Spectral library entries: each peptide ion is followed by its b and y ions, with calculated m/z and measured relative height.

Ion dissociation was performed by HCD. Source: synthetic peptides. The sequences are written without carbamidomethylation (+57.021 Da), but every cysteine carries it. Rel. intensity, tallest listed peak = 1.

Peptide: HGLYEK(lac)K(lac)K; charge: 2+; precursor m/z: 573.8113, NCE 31
picco 147.113 int. 0.58 <y(1)>
picco 195.088 int. 1.00 <b(2)>
picco 308.172 int. 0.15 <b(3)>
picco 347.229 int. 0.21 <y(2)>
picco 471.235 int. 0.12 <b(4)>
picco 547.345 int. 0.33 <y(3)>
picco 600.278 int. 0.08 <b(5)>
picco 676.388 int. 0.08 <y(4)>
picco 800.394 int. 0.26 <b(6)>
picco 839.451 int. 0.29 <y(5)>
picco 952.535 int. 0.38 <y(6)>
picco 1000.510 int. 0.10 <b(7)>
picco 1009.556 int. 0.54 <y(7)>

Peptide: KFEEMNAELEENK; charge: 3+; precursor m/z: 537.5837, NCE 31
picco 131.081 int. 0.03 <y(2)^2>
picco 147.113 int. 1.00 <y(1)>
picco 261.156 int. 0.48 <y(2)>
picco 316.666 int. 0.05 <y(5)^2>
picco 381.187 int. 0.08 <y(6)^2>
picco 390.198 int. 0.13 <y(3)>
picco 405.213 int. 0.13 <b(3)>
picco 416.706 int. 0.14 <y(7)^2>
picco 425.692 int. 0.04 <b(7)^2>
picco 473.727 int. 0.01 <y(8)^2>
picco 519.241 int. 0.57 <y(4)>
picco 534.256 int. 0.37 <b(4)>
picco 632.325 int. 0.70 <y(5)>
picco 665.296 int. 0.24 <b(5)>
picco 668.290 int. 0.01 <y(11)^2>
picco 741.824 int. 0.01 <y(12)^2>
picco 761.368 int. 0.48 <y(6)>
picco 779.339 int. 0.24 <b(6)>
picco 850.376 int. 0.13 <b(7)>
picco 946.448 int. 0.03 <y(8)>
picco 979.419 int. 0.13 <b(8)>

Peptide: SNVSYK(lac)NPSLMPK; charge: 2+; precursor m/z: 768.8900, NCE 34
picco 147.113 int. 0.08 <y(1)>
picco 202.082 int. 1.00 <b(2)>
picco 244.166 int. 0.46 <y(2)>
picco 301.151 int. 0.16 <b(3)>
picco 375.206 int. 0.17 <y(3)>
picco 388.183 int. 0.05 <b(4)>
picco 433.206 int. 0.03 <b(7)^2>
picco 488.290 int. 0.05 <y(4)>
picco 493.771 int. 0.01 <y(8)^2>
picco 575.322 int. 0.02 <y(5)>
picco 672.375 int. 0.37 <y(6)>
picco 751.362 int. 0.02 <b(6)>
picco 786.418 int. 0.24 <y(7)>
picco 865.405 int. 0.01 <b(7)>
picco 986.534 int. 0.23 <y(8)>
picco 1149.597 int. 0.17 <y(9)>
picco 1236.629 int. 0.39 <y(10)>

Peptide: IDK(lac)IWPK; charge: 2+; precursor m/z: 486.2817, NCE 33
picco 147.113 int. 0.61 <y(1)>
picco 229.118 int. 0.18 <b(2)>
picco 244.166 int. 1.00 <y(2)>
picco 372.226 int. 0.06 <y(5)^2>
picco 429.234 int. 0.56 <b(3)>
picco 430.245 int. 0.50 <y(3)>
picco 543.329 int. 0.11 <y(4)>
picco 743.445 int. 0.22 <y(5)>
picco 858.472 int. 0.43 <y(6)>

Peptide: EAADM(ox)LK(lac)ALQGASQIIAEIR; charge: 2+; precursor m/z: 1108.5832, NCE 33
picco 175.119 int. 0.32 <y(1)>
picco 201.087 int. 0.02 <b(2)>
picco 272.124 int. 0.03 <b(3)>
picco 288.203 int. 0.32 <y(2)>
picco 387.151 int. 0.06 <b(4)>
picco 417.246 int. 0.11 <y(3)>
picco 488.283 int. 0.30 <y(4)>
picco 534.186 int. 0.10 <b(5)>
picco 601.367 int. 0.26 <y(5)>
picco 647.271 int. 0.08 <b(6)>
picco 714.451 int. 0.09 <y(6)>
picco 842.509 int. 0.08 <y(7)>
picco 847.387 int. 0.11 <b(7)>
picco 918.424 int. 0.09 <b(8)>
picco 929.541 int. 0.21 <y(8)>
picco 1000.579 int. 0.18 <y(9)>
picco 1057.600 int. 1.00 <y(10)>
picco 1159.566 int. 0.05 <b(10)>
picco 1185.659 int. 0.74 <y(11)>
picco 1298.743 int. 0.67 <y(12)>
picco 1369.780 int. 0.91 <y(13)>
picco 1569.896 int. 0.37 <y(14)>
picco 1682.980 int. 0.11 <y(15)>

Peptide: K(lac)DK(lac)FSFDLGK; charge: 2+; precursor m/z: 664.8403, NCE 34
picco 147.113 int. 0.70 <y(1)>
picco 204.134 int. 0.87 <y(2)>
picco 316.150 int. 0.70 <b(2)>
picco 317.218 int. 0.71 <y(3)>
picco 432.245 int. 0.43 <y(4)>
picco 516.266 int. 1.00 <b(3)>
picco 663.335 int. 0.14 <b(4)>
picco 666.346 int. 0.86 <y(6)>
picco 750.367 int. 0.06 <b(5)>
picco 813.414 int. 0.78 <y(7)>
picco 1012.462 int. 0.12 <b(7)>
picco 1013.530 int. 0.45 <y(8)>
picco 1128.557 int. 0.66 <y(9)>

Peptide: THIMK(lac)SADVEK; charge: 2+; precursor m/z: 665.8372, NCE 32
picco 147.113 int. 0.22 <y(1)>
picco 239.114 int. 1.00 <b(2)>
picco 276.155 int. 0.11 <y(2)>
picco 281.148 int. 0.03 <y(5)^2>
picco 342.181 int. 0.01 <b(5)^2>
picco 352.198 int. 0.34 <b(3)>
picco 375.224 int. 0.09 <y(3)>
picco 424.722 int. 0.01 <y(7)^2>
picco 478.729 int. 0.03 <b(8)^2>
picco 483.238 int. 0.04 <b(4)>
picco 490.242 int. 0.04 <y(8)^2>
picco 490.251 int. 0.04 <y(4)>
picco 561.288 int. 0.06 <y(5)>
picco 615.313 int. 0.08 <y(10)^2>
picco 648.320 int. 0.29 <y(6)>
picco 683.354 int. 0.10 <b(5)>
picco 770.387 int. 0.03 <b(6)>
picco 841.424 int. 0.02 <b(7)>
picco 848.436 int. 0.10 <y(7)>
picco 956.451 int. 0.12 <b(8)>
picco 979.477 int. 0.31 <y(8)>
picco 1055.519 int. 0.02 <b(9)>
picco 1092.561 int. 0.32 <y(9)>
picco 1184.562 int. 0.02 <b(10)>

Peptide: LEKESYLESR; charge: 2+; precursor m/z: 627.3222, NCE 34
picco 175.119 int. 1.00 <y(1)>
picco 243.134 int. 0.02 <b(2)>
picco 371.229 int. 0.02 <b(3)>
picco 391.194 int. 0.04 <y(3)>
picco 504.278 int. 0.05 <y(4)>
picco 667.341 int. 0.03 <y(5)>
picco 750.367 int. 0.03 <b(6)>
picco 863.451 int. 0.03 <b(7)>
picco 1079.526 int. 0.50 <b(9)>

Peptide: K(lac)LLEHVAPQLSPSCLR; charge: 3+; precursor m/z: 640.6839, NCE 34
picco 175.119 int. 0.20 <y(1)>
picco 288.203 int. 0.03 <y(2)>
picco 314.207 int. 0.12 <b(2)>
picco 347.200 int. 0.15 <b(5)^2>
picco 396.734 int. 0.17 <b(6)^2>
picco 427.292 int. 0.09 <b(3)>
picco 432.253 int. 0.16 <b(7)^2>
picco 480.779 int. 0.07 <b(8)^2>
picco 544.809 int. 0.07 <b(9)^2>
picco 556.334 int. 0.07 <b(4)>
picco 693.393 int. 0.38 <b(5)>
picco 792.461 int. 0.34 <b(6)>
picco 803.922 int. 0.04 <y(14)^2>
picco 832.435 int. 0.04 <y(7)>
picco 863.499 int. 1.00 <b(7)>
picco 1088.610 int. 0.29 <b(9)>